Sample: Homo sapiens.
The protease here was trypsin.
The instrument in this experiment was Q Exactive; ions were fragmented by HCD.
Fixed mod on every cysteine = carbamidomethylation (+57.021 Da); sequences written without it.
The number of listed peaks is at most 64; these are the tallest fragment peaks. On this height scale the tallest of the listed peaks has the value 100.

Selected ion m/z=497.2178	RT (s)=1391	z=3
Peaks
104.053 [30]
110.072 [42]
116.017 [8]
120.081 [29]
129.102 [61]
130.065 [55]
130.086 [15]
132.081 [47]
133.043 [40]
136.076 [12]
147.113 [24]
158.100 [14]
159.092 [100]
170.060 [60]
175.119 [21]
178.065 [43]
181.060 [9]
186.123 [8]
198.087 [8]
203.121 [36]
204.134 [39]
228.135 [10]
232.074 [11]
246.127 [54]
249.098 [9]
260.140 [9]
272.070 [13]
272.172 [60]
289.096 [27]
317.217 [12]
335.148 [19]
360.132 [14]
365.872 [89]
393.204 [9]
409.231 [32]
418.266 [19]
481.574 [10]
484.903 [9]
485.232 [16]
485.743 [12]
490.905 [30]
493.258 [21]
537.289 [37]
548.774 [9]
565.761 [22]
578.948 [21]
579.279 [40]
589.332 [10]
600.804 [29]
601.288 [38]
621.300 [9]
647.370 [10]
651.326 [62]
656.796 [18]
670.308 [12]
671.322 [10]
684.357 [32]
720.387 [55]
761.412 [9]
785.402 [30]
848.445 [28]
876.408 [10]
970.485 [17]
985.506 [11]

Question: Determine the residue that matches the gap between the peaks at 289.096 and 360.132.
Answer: A difference of 71.036 is observed; it matches alanine (A), residue mass 71.037.

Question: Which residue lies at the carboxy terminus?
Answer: R, arginine.

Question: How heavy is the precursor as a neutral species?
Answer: Applying (m/z − 1.00728) × 3 yields 1488.632 Da.

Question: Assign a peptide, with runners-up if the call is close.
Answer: CQACGQTFQHPR [confident]

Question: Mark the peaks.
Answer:
110.072: immonium H
120.081: immonium F
133.043: a1
175.119: y1
272.070: b2-17
272.172: y2
289.096: b2
360.132: b3
393.204: y6^2
409.231: y3
485.743: y8^2
537.289: y4
565.761: y9^2
656.796: y11-17^2
684.357: y5
785.402: y6
970.485: y8

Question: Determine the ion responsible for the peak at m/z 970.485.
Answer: m/z 970.485, ion y8, the last 8 residues (GQTFQHPR), charge 1+.

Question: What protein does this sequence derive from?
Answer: Zinc finger protein 57 (ZNF57, Q68EA5), residues 198 to 209.